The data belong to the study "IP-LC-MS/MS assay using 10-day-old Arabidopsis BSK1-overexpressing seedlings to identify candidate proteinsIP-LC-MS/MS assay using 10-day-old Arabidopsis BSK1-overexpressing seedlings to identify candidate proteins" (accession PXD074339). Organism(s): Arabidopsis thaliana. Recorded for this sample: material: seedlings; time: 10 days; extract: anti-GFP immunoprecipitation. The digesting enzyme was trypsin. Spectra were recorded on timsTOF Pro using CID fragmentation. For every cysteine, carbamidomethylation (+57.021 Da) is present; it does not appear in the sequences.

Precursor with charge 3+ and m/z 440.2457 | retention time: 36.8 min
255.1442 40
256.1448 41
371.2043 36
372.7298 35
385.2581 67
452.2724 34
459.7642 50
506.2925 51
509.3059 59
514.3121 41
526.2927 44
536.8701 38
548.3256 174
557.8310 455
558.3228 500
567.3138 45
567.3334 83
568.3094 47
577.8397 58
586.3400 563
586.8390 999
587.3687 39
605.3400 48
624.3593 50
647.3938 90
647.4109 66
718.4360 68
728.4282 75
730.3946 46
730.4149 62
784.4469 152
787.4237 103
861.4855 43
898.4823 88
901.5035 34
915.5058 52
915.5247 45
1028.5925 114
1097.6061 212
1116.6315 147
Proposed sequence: FGPVRDVYIPR
Probability: 0.99
Calculated mass: 1317.7194 Da | Error: -3.1 ppm | Intensity explained: 38%
Fragment ions: 255.1442: y_2-NH3; 385.2581: y_3; 459.7642: y_7++; 509.3059: y_8++; 548.3256: y_4; 557.8310: y_9++; 567.3334: PVRDV internal; 586.3400: y_10++; 647.3938: y_5; 730.3946: PVRDVY internal; 901.5035: y_7-NH3; 1097.6061: y_9-NH3